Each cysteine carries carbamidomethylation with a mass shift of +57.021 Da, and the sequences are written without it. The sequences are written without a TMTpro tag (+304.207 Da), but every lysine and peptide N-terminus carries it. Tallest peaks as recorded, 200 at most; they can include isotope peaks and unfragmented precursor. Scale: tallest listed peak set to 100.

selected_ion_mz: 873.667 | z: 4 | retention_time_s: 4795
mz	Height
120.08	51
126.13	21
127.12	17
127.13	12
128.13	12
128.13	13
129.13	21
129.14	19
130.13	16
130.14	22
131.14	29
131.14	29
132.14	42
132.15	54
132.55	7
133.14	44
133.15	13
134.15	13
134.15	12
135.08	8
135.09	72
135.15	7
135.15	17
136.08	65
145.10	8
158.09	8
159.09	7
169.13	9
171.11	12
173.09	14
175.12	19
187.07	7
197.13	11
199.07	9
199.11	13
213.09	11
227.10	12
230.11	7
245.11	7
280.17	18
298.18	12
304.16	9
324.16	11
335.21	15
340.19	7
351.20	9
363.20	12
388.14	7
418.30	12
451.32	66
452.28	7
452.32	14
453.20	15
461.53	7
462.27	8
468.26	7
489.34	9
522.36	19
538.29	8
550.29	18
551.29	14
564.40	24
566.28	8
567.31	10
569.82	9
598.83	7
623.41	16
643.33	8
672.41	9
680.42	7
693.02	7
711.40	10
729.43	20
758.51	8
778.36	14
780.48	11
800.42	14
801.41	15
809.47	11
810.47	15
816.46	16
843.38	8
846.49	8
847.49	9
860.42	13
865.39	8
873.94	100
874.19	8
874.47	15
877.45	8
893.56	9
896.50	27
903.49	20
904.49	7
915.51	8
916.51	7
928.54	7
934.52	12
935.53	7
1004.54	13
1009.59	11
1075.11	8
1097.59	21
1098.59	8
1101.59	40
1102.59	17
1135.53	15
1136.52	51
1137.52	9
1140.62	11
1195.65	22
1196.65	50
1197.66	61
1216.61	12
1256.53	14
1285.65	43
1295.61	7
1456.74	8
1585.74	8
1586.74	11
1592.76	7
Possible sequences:
1. FNSFYGDPPEELPDFSEDPTSSGLLAAER - probable
Matched intensity: 41%
Bonds covered: 13 of 28
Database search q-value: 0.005
From protein: Peripheral plasma membrane protein CASK (Cask, O70589)
Organism: Mus musculus
Labelled peaks:
* 175.12 = y1
* 304.16 = y2
* 280.17 = y5^2
* 672.41 = y6
* 729.43 = y7
* 816.46 = y8
* 903.49 = y9
* 1004.54 = y10
* 1101.59 = y11
* 1216.61 = y12
* 452.28 = b1
* 800.42 = b4
* 1135.53 = b7
* 158.09 = y1-17
* 711.40 = y7-18
* 324.16 = internal PPE
* 340.19 = internal ELP
* 453.20 = internal PPEE
* 566.28 = internal PPEEL
* 120.08 = imm(F)
* 136.08 = imm(Y)
* 126.13 = reporter
* 127.12 = reporter
* 127.13 = reporter
* 128.13 = reporter
* 128.13 = reporter
* 129.13 = reporter
* 129.14 = reporter
* 130.13 = reporter
* 130.14 = reporter
* 131.14 = reporter
* 131.14 = reporter
* 132.14 = reporter
* 132.15 = reporter
* 133.14 = reporter
* 133.15 = reporter
* 134.15 = reporter
* 134.15 = reporter
* 135.15 = reporter
* 135.15 = reporter
* 904.49 = y9 iso1
* 1102.59 = y11 iso1

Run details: The material is from Mus musculus. The sample: extract: streptavidin-enriched biotinylated proteins; fraction: fraction 4. Digestion: trypsin. Fragmentation type: HCD.